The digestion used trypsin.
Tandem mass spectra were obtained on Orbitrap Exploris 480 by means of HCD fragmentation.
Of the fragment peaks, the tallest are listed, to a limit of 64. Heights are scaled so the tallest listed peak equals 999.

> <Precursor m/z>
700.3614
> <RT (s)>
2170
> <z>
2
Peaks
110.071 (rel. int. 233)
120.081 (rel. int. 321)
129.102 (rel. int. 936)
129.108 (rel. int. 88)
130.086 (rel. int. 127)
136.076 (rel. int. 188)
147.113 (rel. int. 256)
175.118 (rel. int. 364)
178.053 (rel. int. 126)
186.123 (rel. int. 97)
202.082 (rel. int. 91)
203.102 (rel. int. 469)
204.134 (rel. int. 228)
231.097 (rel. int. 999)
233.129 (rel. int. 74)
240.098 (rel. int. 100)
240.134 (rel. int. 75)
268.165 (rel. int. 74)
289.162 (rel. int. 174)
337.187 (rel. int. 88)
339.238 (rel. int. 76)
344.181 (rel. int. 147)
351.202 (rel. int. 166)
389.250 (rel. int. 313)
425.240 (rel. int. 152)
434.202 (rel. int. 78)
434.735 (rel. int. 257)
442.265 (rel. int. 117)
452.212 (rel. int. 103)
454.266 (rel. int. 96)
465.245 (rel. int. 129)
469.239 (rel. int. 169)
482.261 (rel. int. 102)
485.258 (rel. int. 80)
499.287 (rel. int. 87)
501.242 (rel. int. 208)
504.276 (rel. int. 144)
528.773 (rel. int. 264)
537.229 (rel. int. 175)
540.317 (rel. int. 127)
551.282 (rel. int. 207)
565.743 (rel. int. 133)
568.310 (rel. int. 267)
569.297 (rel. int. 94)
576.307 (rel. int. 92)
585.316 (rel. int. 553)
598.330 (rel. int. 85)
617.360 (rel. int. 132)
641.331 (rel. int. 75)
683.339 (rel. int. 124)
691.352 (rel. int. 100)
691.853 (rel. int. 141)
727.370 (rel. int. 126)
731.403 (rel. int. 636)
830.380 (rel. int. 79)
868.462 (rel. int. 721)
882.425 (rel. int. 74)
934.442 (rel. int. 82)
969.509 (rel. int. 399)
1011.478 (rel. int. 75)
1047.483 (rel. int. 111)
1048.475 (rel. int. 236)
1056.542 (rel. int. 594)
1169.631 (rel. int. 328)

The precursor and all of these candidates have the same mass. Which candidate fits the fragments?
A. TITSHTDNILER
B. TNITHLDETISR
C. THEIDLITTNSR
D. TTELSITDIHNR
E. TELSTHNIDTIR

The peptide is TELSTHNIDTIR (E).

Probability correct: 0.99
Annotation: imm(H) 110.071 | y1 175.118 | a2 203.102 | b2 231.097 | b3 344.181 | y3 389.250 | y7^2+ 434.735 | y8^2+ 485.258 | y4 504.276 | y9^2+ 528.773 | y10-18^2+ 576.307 | y10^2+ 585.316 | y5 617.360 | prec-18^2+ 691.352 | prec-17^2+ 691.853 | y6 731.403 | y7 868.462 | y8 969.509 | b9 1011.478 | y9 1056.542 | y10 1169.631